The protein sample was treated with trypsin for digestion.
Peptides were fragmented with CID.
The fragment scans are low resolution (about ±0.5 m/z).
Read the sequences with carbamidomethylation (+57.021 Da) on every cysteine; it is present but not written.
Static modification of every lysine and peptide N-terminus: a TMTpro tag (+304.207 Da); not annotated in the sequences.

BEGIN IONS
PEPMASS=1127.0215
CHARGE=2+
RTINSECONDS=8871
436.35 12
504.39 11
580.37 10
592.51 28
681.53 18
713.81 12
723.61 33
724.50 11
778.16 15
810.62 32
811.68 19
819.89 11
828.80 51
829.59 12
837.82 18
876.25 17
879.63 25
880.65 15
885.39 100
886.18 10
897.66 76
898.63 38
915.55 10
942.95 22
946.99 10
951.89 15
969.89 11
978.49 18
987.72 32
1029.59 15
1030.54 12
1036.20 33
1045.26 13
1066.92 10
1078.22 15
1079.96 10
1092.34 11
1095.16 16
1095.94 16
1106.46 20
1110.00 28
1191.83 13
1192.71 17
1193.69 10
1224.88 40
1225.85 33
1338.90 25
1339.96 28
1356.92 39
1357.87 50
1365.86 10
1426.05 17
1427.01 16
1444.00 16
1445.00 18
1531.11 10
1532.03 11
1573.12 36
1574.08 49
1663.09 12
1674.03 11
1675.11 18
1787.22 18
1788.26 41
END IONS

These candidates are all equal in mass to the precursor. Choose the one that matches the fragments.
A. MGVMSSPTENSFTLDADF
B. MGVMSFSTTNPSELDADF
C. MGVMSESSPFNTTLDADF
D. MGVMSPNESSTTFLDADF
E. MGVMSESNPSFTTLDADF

Candidate A: MGVMSSPTENSFTLDADF. b and y ions matched: 20 for A, 9 for B, 12 for C, 11 for D and 11 for E.

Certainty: almost certain, 99%
Peaks accounted for:
436.35 → b1+
580.37 → y5+
592.51 → b3+
681.53 → y6+
723.61 → b4+
724.50 → b4+ iso1
810.62 → b5+
811.68 → b5+ iso1
828.80 → y7+
879.63 → b6-H2O+
880.65 → b6-H2O+ iso1
897.66 → b6+
898.63 → b6+ iso1
915.55 → y8+
1029.59 → y9+
1030.54 → y9+ iso1
1095.94 → b8+
1224.88 → b9+
1225.85 → b9+ iso1
1338.90 → b10+
1356.92 → y12+
1426.05 → b11+
1427.01 → b11+ iso1
1444.00 → y13+
1445.00 → y13+ iso1
1531.11 → y14+
1532.03 → y14+ iso1
1573.12 → b12+
1674.03 → b13+
1787.22 → b14+